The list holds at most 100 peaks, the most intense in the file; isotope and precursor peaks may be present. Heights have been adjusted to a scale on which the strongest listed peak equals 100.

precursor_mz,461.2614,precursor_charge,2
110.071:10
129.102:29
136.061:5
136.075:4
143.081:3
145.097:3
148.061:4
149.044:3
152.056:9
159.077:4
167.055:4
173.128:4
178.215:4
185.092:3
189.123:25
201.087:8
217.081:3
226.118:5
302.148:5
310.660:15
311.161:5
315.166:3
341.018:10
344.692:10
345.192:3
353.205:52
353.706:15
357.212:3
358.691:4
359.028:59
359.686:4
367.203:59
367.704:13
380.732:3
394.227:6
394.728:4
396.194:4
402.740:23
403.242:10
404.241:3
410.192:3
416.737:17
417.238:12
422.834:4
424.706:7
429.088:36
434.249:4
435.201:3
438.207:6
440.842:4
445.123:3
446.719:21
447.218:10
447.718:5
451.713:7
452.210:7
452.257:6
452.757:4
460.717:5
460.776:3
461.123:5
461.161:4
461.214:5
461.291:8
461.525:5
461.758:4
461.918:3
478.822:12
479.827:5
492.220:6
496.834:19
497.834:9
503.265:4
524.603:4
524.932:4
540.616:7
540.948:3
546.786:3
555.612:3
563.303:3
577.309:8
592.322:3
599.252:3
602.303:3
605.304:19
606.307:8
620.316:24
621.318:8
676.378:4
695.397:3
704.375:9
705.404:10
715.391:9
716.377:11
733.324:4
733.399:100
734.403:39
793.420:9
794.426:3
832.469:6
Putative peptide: KPAHEGLVA
Probability correct: 99%
Close rivals: none close
Modifications: none
Mass error: +0.3 ppm
Explained intensity: 44%
Bonds covered: 5 of 8
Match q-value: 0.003
Source protein: Nuclear receptor corepressor 2 (NCOR2, Q9Y618)
Protein positions: 1408-1416
Protein's organism: Homo sapiens
Order not shown by the fragments: P2-H4, E5-G6
Ion assignments: imm H = 110.071 | y2 = 189.123 | b6-17^2 = 302.148 | b6^2 = 310.660 | b6^2 M+1 = 311.161 | b7-17^2 = 358.691 | b7^2 = 367.203 | b7^2 M+1 = 367.704 | b8^2 = 416.737 | b8^2 M+1 = 417.238 | b4 = 434.249 | int PAHE = 435.201 | precursor-18^2 = 452.257 | precursor-18^2 M+1 = 452.757 | int PAHEG = 492.220 | a6 = 592.322 | b6-18 = 602.303 | int PAHEGL = 605.304 | int PAHEGL M+1 = 606.307 | b6 = 620.316 | b6 M+1 = 621.318 | a7 = 705.404 | b7-18 = 715.391 | b7-17 = 716.377 | b7 = 733.399 | b7 M+1 = 734.403 | y8 = 793.420 | y8 M+1 = 794.426 | b8 = 832.469

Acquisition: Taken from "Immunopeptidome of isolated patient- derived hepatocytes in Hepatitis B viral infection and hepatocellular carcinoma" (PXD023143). Sample: Homo sapiens. Recorded for this sample: extract: HLA-I bound peptides (immunoprecipitation). Protease treatment was omitted before the peptides were measured. The mass spectrometer used was Orbitrap Fusion Lumos, with HCD as the fragmentation method.